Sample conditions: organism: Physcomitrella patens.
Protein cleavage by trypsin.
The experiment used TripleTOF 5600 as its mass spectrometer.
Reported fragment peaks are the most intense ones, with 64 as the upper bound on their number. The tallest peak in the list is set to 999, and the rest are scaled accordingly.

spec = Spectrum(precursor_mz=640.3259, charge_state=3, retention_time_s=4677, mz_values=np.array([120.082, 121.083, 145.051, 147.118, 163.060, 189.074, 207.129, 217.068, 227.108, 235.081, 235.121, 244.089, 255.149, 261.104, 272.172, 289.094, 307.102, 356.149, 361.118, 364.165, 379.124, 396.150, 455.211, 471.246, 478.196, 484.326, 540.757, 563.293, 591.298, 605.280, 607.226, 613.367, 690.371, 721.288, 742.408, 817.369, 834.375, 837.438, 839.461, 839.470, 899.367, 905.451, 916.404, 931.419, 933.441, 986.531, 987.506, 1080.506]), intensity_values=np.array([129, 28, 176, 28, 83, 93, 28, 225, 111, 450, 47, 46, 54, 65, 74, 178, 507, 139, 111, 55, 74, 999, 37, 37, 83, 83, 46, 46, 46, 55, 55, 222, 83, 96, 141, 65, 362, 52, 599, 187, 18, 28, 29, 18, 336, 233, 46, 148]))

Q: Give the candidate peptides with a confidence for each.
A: DQPHENLVFPEEVLPR, probability 0.99

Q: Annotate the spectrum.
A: [(272.172, "y2"), (484.326, "y4"), (613.367, "y5"), (742.408, "y6"), (839.461, "y7"), (986.531, "y8"), (244.089, "b2"), (721.288, "b6"), (834.375, "b7"), (933.441, "b8"), (1080.506, "b9"), (540.757, "b9++"), (916.404, "b8-NH3"), (905.451, "a8"), (455.211, "internal PEEV"), (471.246, "internal EEVL"), (120.082, "immonium F")]

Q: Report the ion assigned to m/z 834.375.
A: The signal at m/z 834.375 corresponds to b7, namely the first 7 residues (DQPHENL), charge 1+.